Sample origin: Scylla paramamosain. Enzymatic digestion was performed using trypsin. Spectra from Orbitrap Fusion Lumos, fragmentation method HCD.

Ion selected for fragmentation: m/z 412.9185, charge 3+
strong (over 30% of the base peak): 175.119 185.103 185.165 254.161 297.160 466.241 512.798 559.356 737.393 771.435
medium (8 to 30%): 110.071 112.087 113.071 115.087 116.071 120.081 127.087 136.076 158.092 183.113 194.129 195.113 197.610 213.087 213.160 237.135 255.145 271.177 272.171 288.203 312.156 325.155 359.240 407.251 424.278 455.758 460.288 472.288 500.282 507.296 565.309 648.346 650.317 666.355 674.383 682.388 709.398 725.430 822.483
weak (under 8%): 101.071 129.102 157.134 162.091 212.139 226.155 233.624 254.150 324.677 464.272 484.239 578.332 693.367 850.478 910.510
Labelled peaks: 175.119 y1, 288.203 y2, 359.240 y3, 460.288 y4, 559.356 y5, 674.383 y6, 771.435 y7, 464.272 y8^2+, 512.798 y9^2+, 213.160 b2, 158.092 y1-17, 271.177 y2-17, 910.510 y8-17, 455.758 y8-17^2+, 185.165 a2, 213.087 internal PD, 254.161 internal PR, 312.156 internal PDV, 466.241 internal PRPD, 484.239 internal PDVTA, 565.309 internal PRPDV, 666.355 internal PRPDVT, 112.087 imm R-17
Best candidate: LVPRPDVTAIR
Estimated confidence: 99%
Calculated monoisotopic mass: 1235.7350 Da
Cleavages seen: 9 of 10
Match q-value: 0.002
Cleavage: one end was not made by the enzyme
Stretches of unproven order: L1-V2